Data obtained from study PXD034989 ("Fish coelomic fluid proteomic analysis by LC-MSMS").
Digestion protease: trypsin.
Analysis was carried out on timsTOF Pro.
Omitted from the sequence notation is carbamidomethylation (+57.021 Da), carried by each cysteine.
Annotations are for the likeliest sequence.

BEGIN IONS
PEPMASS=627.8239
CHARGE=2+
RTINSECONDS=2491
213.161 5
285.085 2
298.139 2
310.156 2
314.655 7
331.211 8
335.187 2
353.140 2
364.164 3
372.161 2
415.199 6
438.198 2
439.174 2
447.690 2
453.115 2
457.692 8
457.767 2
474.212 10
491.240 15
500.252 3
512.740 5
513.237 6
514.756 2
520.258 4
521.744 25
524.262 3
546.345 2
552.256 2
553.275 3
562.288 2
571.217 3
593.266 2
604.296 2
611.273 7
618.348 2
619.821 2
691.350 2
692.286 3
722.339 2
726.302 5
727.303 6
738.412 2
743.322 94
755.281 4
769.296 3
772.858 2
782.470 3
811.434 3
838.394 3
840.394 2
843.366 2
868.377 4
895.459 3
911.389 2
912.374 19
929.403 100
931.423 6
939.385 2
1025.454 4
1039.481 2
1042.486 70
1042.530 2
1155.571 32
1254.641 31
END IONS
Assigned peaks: 929.403 = y7, 743.322 = y6, 1042.486 = y8, 1155.571 = y9, 1254.641 = precursor, 521.744 = y8++, 912.374 = y7-NH3, 491.240 = y4, 474.212 = y4-NH3, 331.211 = y3, 314.655 = y5++, 611.273 = y5-NH3, 415.199 = int(LWD), 513.237 = y8-NH3++, 726.302 = y6-NH3, 213.161 = b2, 512.740 = y8-H2O++, 1025.454 = y8-NH3, 439.174 = int(WDH), 552.256 = int(LWDH), 372.161 = y6++, 911.389 = y7-H2O
What it could be:
1) VLLWDHCGVR: very high
PTMs: only the fixed ones
Molecular formula: C56H87N17O14S
Calculated monoisotopic mass: 1253.6339 Da
Mass error: -0.5 ppm
Explained intensity: 80%
Bonds covered: 7 of 9
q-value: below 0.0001
Residues whose order the peaks leave open: G8-R10